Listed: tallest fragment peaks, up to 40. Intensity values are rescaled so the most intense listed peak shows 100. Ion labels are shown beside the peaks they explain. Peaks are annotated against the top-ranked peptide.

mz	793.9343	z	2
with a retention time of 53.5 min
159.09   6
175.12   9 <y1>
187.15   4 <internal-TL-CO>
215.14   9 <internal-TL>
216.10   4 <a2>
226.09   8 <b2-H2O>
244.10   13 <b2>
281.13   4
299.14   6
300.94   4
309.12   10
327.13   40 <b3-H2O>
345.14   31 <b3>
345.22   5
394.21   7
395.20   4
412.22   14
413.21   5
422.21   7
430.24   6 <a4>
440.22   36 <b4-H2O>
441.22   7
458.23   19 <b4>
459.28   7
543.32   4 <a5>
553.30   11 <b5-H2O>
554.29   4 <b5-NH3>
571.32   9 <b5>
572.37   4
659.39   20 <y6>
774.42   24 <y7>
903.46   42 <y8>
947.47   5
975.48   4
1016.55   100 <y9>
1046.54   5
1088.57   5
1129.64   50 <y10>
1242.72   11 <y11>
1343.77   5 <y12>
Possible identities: {"ENTLILEDSINGIR": "very high"}
Mass error: +14.4 ppm
Share of listed intensity explained: 81%
Cleavages seen: 8 of 13
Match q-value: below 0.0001
Observed mass: 1585.854 Da
Stretches of unproven order: E1-N2, S9-I13

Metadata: The digestion used trypsin. MS/MS on Q Exactive HF-X, fragmentation by HCD.